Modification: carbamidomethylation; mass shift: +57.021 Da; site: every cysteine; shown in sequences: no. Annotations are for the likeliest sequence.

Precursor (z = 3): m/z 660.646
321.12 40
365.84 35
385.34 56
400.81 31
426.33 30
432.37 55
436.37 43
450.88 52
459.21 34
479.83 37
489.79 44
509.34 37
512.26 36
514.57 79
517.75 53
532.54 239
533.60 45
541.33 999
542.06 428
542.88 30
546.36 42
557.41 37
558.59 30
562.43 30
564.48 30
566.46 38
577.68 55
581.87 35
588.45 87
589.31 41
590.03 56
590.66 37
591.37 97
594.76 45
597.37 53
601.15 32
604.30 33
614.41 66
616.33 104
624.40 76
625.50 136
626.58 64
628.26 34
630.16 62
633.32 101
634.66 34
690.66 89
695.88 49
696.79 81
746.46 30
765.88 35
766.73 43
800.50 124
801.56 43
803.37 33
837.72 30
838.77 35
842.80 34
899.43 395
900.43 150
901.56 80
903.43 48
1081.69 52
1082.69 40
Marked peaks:
* 432.37 = y4
* 1081.69 = y9
* 541.33 = y9^2
* 696.79 = y12^2
* 588.45 = b6
* 800.50 = b8
* 899.43 = b9
* 532.54 = y9-H2O^2
* 589.31 = b6 iso1
* 801.56 = b8 iso1
* 900.43 = b9 iso1
* 1082.69 = y9 iso1
Best match: SERGSAPDVPM[Oxidation]QNYGSLR 0.30 or SERGSAPDVP[Oxidation]MQNYGSLR 0.05
Measured neutral mass: 1978.916 Da

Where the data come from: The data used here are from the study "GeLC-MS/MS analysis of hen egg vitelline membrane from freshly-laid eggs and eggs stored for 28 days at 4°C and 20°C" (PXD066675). Taxonomy: Gallus gallus. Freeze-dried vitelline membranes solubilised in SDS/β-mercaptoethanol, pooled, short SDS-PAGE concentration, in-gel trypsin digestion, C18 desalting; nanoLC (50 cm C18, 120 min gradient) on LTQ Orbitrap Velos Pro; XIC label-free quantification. The sample: strain: Lohmann Tradition laying hens; material: egg vitelline membrane; time: 28 days storage; treatment: storage at 20 °C. The enzyme used for digestion was trypsin. The spectra were recorded on LTQ Orbitrap Velos. Fragment m/z values are accurate only to about 0.5.